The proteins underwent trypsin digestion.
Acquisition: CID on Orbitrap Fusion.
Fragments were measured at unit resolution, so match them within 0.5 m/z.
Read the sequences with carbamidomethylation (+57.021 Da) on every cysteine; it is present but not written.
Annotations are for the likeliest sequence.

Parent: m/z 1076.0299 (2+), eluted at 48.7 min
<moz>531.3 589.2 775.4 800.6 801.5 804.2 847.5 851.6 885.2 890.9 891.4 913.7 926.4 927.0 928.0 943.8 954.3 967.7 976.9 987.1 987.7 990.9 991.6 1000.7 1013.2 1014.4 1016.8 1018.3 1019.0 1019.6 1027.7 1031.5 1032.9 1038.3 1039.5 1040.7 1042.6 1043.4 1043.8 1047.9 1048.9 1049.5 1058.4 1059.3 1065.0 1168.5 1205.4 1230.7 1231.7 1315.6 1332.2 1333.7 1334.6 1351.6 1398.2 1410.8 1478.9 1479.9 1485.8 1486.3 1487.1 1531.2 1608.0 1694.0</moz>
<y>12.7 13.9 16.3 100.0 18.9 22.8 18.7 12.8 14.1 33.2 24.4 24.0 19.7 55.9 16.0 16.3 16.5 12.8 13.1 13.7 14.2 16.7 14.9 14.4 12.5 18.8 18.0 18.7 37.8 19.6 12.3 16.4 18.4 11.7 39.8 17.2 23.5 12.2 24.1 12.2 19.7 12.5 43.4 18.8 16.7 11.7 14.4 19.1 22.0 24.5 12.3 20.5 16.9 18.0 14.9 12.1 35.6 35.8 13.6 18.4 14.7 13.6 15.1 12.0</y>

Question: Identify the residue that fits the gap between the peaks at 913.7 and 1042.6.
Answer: The gap is 128.9, which matches glutamate (E), residue mass 129.0.

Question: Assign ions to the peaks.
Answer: 800.6 -> y7, 801.5 -> y7 iso1, 804.2 -> y15²⁺, 847.5 -> b10, 890.9 -> y17²⁺, 913.7 -> y8, 1040.7 -> y20²⁺, 1042.6 -> y9, 1333.7 -> b14-H2O, 1334.6 -> b14-H2O iso1, 1351.6 -> b14, 1478.9 -> y13, 1479.9 -> y13 iso1, 1694.0 -> y16

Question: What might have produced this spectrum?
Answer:
* AEVASSGASSFDELPDALKEK (prob. 99%)